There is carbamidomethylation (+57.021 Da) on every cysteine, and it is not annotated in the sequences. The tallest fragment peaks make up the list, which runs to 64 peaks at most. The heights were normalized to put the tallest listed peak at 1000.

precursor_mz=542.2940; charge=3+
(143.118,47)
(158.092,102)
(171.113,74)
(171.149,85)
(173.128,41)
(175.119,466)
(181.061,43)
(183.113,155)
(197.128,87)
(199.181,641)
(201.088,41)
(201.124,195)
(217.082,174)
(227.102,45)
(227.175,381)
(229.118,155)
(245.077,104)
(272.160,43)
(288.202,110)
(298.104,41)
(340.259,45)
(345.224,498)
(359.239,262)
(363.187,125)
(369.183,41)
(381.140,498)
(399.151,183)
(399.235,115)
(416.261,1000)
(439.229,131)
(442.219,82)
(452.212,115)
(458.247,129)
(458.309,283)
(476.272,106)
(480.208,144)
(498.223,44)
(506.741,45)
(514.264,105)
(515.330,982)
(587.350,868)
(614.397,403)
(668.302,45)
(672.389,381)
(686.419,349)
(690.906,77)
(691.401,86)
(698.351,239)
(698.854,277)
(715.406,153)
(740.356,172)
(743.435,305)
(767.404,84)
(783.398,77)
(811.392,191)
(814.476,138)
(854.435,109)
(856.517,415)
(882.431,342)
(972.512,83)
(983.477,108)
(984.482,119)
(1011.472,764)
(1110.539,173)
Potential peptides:
  DELRPEAAEVVAGLR | 99%
Elemental formula: C69H117N21O24 | Theoretical neutral mass: 1623.8580 Da | Bond coverage: 11 of 14 | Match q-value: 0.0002 | Taxon: Mycobacterium tuberculosis | Observed mass: 1623.860 Da | Stretches of unproven order: D1-E2, L3-R4, P5-E6
Peak assignments:
(143.118,47) internal VA-CO
(158.092,102) y1-NH3
(171.113,74) internal VA
(171.149,85) n/a
(173.128,41) n/a
(175.119,466) y1
(181.061,43) n/a
(183.113,155) n/a
(197.128,87) n/a
(199.181,641) n/a
(201.088,41) internal EA
(201.124,195) internal EV-CO
(217.082,174) a2
(227.102,45) internal PE
(227.175,381) n/a
(229.118,155) internal EV
(245.077,104) b2
(272.160,43) n/a
(288.202,110) y2
(298.104,41) n/a
(340.259,45) n/a
(345.224,498) y3
(359.239,262) n/a
(363.187,125) n/a
(369.183,41) n/a
(381.140,498) n/a
(399.151,183) n/a
(399.235,115) y4-NH3
(416.261,1000) y4
(439.229,131) n/a
(442.219,82) n/a
(452.212,115) n/a
(458.247,129) n/a
(458.309,283) n/a
(476.272,106) n/a
(480.208,144) n/a
(498.223,44) internal PEAAE
(506.741,45) n/a
(514.264,105) b4
(515.330,982) y5
(587.350,868) n/a
(614.397,403) y6
(668.302,45) n/a
(672.389,381) n/a
(686.419,349) n/a
(690.906,77) y13^2
(691.401,86) y13^2 13C
(698.351,239) n/a
(698.854,277) n/a
(715.406,153) n/a
(740.356,172) b6
(743.435,305) y7
(767.404,84) n/a
(783.398,77) a7
(811.392,191) b7
(814.476,138) y8
(854.435,109) a8
(856.517,415) n/a
(882.431,342) b8
(972.512,83) n/a
(983.477,108) a9
(984.482,119) a9 13C
(1011.472,764) b9
(1110.539,173) b10

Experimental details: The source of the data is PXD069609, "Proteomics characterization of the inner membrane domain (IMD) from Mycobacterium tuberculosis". The biological source of the sample is Mycobacterium tuberculosis TBR27. Protein digestion was performed with trypsin. The mass spectrometer used for acquisition was Q Exactive.